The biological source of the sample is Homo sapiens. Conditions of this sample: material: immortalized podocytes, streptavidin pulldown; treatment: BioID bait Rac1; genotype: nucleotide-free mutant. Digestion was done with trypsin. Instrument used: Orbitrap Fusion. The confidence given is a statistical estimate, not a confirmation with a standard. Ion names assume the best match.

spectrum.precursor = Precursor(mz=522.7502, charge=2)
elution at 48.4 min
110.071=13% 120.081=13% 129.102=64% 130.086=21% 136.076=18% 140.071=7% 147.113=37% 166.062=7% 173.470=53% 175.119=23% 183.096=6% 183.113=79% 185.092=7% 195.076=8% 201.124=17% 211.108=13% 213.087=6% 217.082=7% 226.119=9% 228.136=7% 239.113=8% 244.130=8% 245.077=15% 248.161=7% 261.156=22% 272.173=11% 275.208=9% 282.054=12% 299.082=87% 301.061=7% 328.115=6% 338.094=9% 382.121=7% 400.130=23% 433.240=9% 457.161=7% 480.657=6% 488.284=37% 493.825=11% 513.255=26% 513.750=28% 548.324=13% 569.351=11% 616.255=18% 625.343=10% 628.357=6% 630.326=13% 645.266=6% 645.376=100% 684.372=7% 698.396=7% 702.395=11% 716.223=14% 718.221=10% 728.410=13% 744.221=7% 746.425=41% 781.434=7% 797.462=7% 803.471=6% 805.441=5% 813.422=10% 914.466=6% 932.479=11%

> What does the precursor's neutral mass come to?
In daltons, 1043.486, from (m/z − 1.00728) × 2.

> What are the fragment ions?
y1 175.119, y4 548.324, y5 645.376, y6 746.425, b2 299.082, b3 400.130, y5-NH3 628.357, y6-H2O 728.410, y7-H2O^2 433.240, b3-H2O 382.121, prec-H2O^2 513.750, imm(H) 110.071, imm(Y) 136.076

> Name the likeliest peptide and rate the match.
C[Carboxymethyl]HTPPLYR [98%]